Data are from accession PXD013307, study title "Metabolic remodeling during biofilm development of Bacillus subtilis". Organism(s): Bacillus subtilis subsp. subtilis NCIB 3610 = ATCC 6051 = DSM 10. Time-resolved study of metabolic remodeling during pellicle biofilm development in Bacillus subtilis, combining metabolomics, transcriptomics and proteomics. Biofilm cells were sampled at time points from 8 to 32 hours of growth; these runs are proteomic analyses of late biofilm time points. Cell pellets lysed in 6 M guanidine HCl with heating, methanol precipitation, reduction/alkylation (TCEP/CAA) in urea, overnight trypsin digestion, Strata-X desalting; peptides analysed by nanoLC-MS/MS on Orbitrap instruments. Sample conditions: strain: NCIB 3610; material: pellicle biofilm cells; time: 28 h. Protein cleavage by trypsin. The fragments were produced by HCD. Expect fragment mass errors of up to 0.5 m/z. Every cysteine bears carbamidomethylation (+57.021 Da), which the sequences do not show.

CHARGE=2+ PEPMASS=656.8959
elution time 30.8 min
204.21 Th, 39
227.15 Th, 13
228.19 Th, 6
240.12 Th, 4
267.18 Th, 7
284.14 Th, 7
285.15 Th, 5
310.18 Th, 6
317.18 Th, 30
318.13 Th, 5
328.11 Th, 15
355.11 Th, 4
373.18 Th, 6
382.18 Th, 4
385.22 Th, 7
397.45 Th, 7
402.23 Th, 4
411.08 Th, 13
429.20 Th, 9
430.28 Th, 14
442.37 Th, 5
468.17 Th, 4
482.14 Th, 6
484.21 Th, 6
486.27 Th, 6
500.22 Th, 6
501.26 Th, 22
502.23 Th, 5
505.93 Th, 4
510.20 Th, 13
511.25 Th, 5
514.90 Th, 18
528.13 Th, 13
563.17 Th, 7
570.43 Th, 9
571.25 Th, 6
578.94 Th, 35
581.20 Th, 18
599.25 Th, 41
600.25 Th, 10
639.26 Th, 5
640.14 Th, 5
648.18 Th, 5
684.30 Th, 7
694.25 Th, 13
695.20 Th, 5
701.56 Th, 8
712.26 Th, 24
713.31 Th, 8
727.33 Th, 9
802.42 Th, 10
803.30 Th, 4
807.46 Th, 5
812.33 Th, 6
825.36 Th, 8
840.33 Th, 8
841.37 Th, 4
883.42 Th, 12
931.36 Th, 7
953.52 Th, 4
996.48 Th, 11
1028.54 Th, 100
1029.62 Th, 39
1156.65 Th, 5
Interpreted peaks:
  204.21 y2
  317.18 y3
  430.28 y4
  501.26 y5
  802.42 y8
  1028.54 y10
  514.90 y10²⁺
  1156.65 y11
  578.94 y11²⁺
  285.15 b3
  382.18 b4
  511.25 b5
  812.33 b8
  883.42 b9
  996.48 b10
  484.21 y5-NH3
  684.30 y7-NH3
  267.18 b3-H2O
  502.23 y5 iso1
  803.30 y8 iso1
  1029.62 y10 iso1
Proposed sequence: GVKPETTVAIIGK
Conf.: firm, 99%
Modifications: none
Molecular formula: C59H105N15O18
Theoretical neutral mass: 1311.7762 Da
Share of listed intensity explained: 51%
Protein match: Plipastatin synthase subunit D (ppsD, P94459)
Measured neutral mass: 1311.777 Da
Residues whose order the peaks leave open: G1-V2, T6-V8, G12-K13